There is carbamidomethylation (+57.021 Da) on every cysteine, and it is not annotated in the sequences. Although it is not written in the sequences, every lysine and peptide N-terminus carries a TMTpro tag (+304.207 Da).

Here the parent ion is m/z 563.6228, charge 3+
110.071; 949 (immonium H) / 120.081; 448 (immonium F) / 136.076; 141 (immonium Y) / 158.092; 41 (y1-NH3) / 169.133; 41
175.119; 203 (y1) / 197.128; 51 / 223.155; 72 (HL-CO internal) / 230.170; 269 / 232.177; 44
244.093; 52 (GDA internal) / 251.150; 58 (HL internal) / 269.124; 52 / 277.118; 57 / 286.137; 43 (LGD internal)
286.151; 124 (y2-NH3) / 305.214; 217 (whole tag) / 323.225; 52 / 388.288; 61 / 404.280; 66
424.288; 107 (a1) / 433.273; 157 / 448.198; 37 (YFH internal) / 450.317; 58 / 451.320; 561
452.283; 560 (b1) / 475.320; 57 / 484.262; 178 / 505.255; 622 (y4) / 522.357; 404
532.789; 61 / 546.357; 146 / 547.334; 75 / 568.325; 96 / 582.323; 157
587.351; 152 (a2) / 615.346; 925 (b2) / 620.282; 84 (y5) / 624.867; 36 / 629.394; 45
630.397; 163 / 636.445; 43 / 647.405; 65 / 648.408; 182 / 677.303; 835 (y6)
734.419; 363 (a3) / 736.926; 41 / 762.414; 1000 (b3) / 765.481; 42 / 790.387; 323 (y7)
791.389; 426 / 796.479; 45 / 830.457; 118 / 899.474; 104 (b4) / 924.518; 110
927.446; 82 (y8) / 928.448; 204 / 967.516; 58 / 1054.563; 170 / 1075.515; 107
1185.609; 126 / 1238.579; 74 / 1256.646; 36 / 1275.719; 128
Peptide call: FYFHLGDAMQR [high]
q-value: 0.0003 | From protein: Aspartyl/asparaginyl beta-hydroxylase (Asph, Q8BSY0) | Position in protein: 510-520 | Protein's organism: Mus musculus

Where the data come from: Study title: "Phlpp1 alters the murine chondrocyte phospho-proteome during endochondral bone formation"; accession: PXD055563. The sample comes from Mus musculus. Conditions of this sample: material: chondrocytes; extract: total protein (unenriched); fraction: 06. Enzyme: trypsin. Note that the instrument was Orbitrap Fusion Lumos.